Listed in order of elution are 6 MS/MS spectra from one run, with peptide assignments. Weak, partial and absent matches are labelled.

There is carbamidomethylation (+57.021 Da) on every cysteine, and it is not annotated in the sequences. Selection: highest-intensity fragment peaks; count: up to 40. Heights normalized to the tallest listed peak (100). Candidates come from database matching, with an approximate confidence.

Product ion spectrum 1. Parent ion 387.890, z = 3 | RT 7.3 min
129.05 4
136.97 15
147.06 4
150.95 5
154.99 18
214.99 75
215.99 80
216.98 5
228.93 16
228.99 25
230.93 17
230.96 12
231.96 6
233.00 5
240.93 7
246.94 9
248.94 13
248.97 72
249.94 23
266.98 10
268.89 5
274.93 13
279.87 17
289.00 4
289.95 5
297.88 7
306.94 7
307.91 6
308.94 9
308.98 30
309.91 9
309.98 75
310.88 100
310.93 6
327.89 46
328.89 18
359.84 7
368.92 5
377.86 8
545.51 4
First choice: no confident match

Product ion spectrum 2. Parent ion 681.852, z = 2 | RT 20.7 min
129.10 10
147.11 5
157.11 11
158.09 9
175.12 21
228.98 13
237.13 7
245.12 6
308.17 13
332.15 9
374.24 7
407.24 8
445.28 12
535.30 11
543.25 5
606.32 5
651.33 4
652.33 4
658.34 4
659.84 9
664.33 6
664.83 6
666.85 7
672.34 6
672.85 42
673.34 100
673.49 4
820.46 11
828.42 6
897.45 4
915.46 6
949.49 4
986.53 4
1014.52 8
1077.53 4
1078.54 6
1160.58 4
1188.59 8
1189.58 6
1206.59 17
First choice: unassigned

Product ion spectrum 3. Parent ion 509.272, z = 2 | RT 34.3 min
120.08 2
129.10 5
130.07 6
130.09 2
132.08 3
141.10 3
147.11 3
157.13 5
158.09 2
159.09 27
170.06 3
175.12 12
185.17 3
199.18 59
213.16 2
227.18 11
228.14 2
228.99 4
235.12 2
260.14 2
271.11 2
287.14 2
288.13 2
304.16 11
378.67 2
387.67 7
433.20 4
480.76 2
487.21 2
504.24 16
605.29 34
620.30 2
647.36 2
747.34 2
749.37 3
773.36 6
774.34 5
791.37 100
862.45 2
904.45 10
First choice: IIWTAEER (confidence 99%)
Intensity explained: 84%
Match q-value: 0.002
Interpreted peaks: 175.12 is y1 +R; 304.16 is y2 +E; 433.20 is y3 +E; 504.24 is y4 +A; 605.29 is y5 +T; 791.37 is y6 +W; 904.45 is y7 +I; 227.18 is b2 +II; 158.09 is y1-NH3; 287.14 is y2-NH3; 487.21 is y4-NH3; 773.36 is y6-H2O; 774.34 is y6-NH3; 387.67 is y6-NH3++; 199.18 is a2; 260.14 is WT-CO internal; 288.13 is WT internal; 159.09 is imm W

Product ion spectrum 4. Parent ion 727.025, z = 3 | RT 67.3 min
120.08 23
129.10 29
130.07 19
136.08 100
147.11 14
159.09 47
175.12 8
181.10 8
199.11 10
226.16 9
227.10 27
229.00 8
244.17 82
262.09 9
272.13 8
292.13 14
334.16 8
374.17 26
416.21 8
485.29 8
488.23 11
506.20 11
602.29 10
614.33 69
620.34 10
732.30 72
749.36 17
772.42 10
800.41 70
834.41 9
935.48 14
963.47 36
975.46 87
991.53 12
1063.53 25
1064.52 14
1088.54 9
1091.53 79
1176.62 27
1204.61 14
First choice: no peptide assigned

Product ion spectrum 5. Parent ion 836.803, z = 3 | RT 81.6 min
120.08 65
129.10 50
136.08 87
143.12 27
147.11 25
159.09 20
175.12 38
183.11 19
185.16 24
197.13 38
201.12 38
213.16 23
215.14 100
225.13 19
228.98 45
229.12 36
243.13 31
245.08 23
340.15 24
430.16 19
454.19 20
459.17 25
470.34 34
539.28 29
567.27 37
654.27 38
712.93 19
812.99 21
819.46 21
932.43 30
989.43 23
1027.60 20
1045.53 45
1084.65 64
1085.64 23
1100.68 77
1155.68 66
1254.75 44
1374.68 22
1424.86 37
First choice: no peptide assigned

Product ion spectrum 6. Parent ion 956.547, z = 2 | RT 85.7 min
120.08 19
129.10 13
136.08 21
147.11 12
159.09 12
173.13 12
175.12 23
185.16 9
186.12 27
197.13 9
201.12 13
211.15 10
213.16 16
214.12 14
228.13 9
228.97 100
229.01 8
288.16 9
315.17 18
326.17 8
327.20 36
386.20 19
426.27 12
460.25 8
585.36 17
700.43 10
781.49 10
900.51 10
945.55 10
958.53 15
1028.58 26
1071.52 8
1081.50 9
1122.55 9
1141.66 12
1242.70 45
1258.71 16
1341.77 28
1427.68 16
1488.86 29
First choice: unidentified

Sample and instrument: Recorded for this sample: organism: Metallosphaera javensis; material: whole cells; treatment: none (host monoculture). The protease here was trypsin. The peptide ions were fragmented by HCD; the mass spectrometer was Orbitrap Exploris 480.